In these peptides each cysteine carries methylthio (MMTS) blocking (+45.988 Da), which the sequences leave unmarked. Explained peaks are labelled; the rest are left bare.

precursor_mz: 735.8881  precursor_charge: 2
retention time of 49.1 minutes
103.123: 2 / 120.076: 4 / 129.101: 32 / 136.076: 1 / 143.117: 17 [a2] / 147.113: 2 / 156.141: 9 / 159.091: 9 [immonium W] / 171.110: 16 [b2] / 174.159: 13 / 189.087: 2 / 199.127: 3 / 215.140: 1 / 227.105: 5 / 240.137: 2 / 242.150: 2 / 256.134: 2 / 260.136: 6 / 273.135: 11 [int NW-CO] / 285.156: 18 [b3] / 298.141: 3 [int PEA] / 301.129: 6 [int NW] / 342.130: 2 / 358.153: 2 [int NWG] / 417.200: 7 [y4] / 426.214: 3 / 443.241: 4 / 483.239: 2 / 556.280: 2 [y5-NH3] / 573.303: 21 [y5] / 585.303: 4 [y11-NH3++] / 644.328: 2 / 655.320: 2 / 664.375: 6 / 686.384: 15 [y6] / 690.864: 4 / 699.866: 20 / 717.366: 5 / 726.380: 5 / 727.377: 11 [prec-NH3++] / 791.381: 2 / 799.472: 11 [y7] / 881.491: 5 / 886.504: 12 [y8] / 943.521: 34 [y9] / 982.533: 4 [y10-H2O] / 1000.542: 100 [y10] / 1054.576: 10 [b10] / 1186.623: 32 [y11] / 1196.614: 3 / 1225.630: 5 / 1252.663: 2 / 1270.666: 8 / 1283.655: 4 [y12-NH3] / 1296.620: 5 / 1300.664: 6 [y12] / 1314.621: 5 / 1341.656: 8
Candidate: GLNWGGSLIRPEAT 99%
Calculated monoisotopic mass: 1469.7627 Da
Precursor mass error: -0.7 ppm
Explained intensity: 66%
Cleavages seen: 9 of 13
Measured neutral mass: 1469.762 Da
Specificity: one end was not made by the enzyme

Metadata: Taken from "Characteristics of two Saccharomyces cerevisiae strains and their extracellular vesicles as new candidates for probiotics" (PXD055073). Taxon: Saccharomyces cerevisiae. Digest: trypsin. Instrument used: Q Exactive.